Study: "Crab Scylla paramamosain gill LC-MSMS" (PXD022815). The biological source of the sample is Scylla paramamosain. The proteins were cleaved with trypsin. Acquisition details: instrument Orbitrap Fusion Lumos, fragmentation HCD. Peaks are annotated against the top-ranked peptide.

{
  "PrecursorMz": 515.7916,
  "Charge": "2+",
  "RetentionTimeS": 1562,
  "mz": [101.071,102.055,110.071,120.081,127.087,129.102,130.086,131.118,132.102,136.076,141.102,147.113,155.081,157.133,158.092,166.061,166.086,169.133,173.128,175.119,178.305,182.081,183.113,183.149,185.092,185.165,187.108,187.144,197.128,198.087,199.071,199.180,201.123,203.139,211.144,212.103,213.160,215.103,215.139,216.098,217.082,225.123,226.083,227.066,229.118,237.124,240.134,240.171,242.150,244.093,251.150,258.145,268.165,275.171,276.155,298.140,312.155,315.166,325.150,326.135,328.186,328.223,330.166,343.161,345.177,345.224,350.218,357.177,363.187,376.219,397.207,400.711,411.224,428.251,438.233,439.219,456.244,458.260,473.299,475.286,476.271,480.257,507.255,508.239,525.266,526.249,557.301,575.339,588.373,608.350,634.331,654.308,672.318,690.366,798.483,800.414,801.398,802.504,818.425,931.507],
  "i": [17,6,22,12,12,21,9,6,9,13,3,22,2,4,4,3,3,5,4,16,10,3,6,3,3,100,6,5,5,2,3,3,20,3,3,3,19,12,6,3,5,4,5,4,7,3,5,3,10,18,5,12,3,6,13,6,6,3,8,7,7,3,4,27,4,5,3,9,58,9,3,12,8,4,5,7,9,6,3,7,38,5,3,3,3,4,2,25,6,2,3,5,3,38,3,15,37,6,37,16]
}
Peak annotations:
101.071  Q immonium
102.055  E immonium
129.102  y1-H2O
130.086  y1-NH3
147.113  y1
173.128  int(LS-CO)
183.113  int(LS-H2O)
185.165  a2
187.108  int(DV-CO)
199.071  int(SE-H2O)
201.123  int(LS)
213.160  b2
215.103  int(DV)
216.098  int(QD-CO)
217.082  int(SE)
242.150  int(LQ)
244.093  int(QD)
258.145  y2-H2O
276.155  y2
312.155  int(LSE-H2O)
328.186  int(DVL)
330.166  int(LSE)
343.161  int(QDV)
345.177  y3-H2O
357.177  int(LQD)
363.187  y3
400.711  y7-H2O++
428.251  a4
438.233  b4-H2O
439.219  b4-NH3
456.244  b4
458.260  y4-H2O
476.271  y4
575.339  y5
690.366  y6
800.414  y7-H2O
801.398  y7-NH3
818.425  y7
931.507  y8
First choice: VLQDVLSEK
Reliability: 99%
Formula: C45H79N11O16
Error: -1.9 ppm
Explained intensity: 67%
Backbone bonds with an ion: 8 of 8
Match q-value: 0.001
Protein match: Methyltransferase-like 26 (O3P69_004800, A0AAW0UB60)
Organism: Scylla paramamosain
Measured neutral mass: 1029.569 Da
Peptide ends: one end was not made by the enzyme